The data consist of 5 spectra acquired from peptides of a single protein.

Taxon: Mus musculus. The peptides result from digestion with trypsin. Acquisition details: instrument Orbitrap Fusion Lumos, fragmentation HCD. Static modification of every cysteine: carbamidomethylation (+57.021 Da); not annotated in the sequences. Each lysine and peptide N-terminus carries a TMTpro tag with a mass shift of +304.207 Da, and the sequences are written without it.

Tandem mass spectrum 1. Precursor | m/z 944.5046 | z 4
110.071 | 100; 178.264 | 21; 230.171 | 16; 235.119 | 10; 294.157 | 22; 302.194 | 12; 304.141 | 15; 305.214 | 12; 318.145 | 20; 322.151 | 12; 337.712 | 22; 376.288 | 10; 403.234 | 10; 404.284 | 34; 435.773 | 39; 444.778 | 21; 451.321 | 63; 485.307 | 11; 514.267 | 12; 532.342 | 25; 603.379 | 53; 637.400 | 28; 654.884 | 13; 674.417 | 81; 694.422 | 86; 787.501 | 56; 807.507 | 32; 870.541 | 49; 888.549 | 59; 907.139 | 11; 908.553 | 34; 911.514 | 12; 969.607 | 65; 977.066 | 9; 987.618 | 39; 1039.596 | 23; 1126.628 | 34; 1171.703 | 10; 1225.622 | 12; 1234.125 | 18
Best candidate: VQAALTVPSHPYGITLLNCDGHSMTLGWK
Match confidence: very strong, 99%
Interpreted peaks: 110.07 = imm H, 694.42 = y3, 674.42 = b4, 969.61 = b7-H2O, 451.32 = y1, 888.55 = b6, 787.50 = b5, 603.38 = b3, 870.54 = b6-H2O, 987.62 = b7, 404.28 = b1, 908.55 = y5, 1126.63 = y7, 807.51 = y4, 637.40 = y2, 532.34 = b2, 1039.60 = y6, 318.15 = int PYG, 1234.13 = y19++, 304.14 = int PSH-H2O, 654.88 = b10++, 305.21 = intact tag, 1225.62 = y19-NH3++, 911.51 = b15-H2O++, 322.15 = int PSH, 376.29 = a1, 1171.70 = b9, 235.12 = int HP, 977.07 = b16++

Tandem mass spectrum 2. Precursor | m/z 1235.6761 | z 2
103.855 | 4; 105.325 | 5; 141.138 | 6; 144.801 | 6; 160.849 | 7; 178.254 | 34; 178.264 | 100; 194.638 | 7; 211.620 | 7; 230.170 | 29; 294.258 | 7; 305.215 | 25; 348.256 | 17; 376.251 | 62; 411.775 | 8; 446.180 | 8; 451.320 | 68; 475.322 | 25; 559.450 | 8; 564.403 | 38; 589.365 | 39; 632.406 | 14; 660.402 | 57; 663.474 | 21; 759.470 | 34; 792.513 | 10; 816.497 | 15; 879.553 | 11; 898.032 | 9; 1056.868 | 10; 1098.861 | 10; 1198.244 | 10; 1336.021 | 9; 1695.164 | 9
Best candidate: AVNAVGTSENSQESEVIK
Match confidence: very strong, 99%
Interpreted peaks: 451.32 = y1, 376.25 = b1, 660.40 = b4, 589.37 = b3, 564.40 = y2, 759.47 = b5, 305.22 = intact tag, 475.32 = b2, 663.47 = y3, 348.26 = a1, 816.50 = b6, 632.41 = a4, 879.55 = y5, 792.51 = y4

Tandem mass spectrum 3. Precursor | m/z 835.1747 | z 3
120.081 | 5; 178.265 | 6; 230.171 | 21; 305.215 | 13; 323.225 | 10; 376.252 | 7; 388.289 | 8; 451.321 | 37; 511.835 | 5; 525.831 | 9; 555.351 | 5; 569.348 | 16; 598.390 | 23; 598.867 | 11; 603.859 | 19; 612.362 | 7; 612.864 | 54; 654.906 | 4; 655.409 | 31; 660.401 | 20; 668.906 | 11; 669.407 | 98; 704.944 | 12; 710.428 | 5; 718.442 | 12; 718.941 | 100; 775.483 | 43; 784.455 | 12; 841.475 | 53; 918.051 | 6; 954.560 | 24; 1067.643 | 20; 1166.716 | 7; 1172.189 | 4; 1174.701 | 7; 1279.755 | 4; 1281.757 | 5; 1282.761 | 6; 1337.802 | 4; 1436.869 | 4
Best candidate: AKNQSSLVLIGDAFK
Match confidence: very strong, 99%
Interpreted peaks: 718.94 = b8++, 669.41 = b7++, 612.86 = b6++, 841.48 = y5, 775.48 = b9++, 451.32 = y1, 954.56 = y6, 598.39 = y2, 660.40 = b7-H2O++, 1067.64 = y7, 603.86 = b6-H2O++, 569.35 = b5++, 305.22 = intact tag, 784.46 = y4, 525.83 = b4++, 1166.72 = y8, 376.25 = b1, 918.05 = b12++, 710.43 = b8-NH3++, 120.08 = imm F, 1436.87 = b8, 1337.80 = b7

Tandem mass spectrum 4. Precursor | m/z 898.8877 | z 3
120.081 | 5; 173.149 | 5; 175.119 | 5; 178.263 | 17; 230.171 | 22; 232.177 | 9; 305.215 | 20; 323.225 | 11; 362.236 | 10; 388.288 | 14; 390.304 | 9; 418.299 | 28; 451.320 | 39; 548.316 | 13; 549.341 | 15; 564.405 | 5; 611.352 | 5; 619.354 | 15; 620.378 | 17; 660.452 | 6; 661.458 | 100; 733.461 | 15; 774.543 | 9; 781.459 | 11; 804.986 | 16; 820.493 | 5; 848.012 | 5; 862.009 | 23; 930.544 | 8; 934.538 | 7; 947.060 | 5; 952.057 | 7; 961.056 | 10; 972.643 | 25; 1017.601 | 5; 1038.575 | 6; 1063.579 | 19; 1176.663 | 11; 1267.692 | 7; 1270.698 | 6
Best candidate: LMALSNEIKNPTIPLK
Match confidence: very strong, 99%
Interpreted peaks: 661.46 = y3, 451.32 = y1, 418.30 = b1, 972.64 = y6, 862.01 = b10++, 305.22 = intact tag, 1063.58 = b7, 620.38 = b3, 804.99 = b9++, 549.34 = b2, 733.46 = b4, 1176.66 = b8, 961.06 = b12++, 390.30 = a1, 774.54 = y4, 934.54 = b6, 952.06 = b12-H2O++, 1017.60 = b13++, 564.41 = y2, 820.49 = b5

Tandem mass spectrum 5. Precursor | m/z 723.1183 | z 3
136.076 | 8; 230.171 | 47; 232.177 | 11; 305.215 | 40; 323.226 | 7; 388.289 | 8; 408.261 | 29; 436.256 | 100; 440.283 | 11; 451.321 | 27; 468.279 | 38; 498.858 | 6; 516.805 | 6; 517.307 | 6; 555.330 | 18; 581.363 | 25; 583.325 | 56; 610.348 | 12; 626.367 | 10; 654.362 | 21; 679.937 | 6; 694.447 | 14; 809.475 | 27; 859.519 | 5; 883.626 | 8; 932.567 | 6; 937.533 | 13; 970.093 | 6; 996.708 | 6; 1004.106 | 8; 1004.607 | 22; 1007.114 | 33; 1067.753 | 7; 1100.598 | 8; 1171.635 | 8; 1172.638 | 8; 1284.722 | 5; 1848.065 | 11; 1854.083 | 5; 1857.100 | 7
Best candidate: YLLDQYALKK
Match confidence: very strong, 99%
Interpreted peaks: 305.22 = intact tag, 468.28 = b1, 809.48 = b4, 451.32 = y1, 581.36 = b2, 694.45 = b3, 937.53 = b5, 440.28 = a1, 1100.60 = b6, 136.08 = imm Y, 1172.64 = b7 isotope, 1171.64 = b7, 883.63 = y2, 1067.75 = y4, 996.71 = y3, 679.94 = y6++, 498.86 = y3++, 1284.72 = b8

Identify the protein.
Myomesin 2 (Myom2, Q14BI5).

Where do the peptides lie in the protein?
YLLDQYALKK (27-36), AVNAVGTSENSQESEVIK (686-703), VQAALTVPSHPYGITLLNCDGHSMTLGWK (704-732), LMALSNEIKNPTIPLK (1004-1019), AKNQSSLVLIGDAFK (1097-1111).

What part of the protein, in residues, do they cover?
6% of the sequence (88 out of 1463 residues).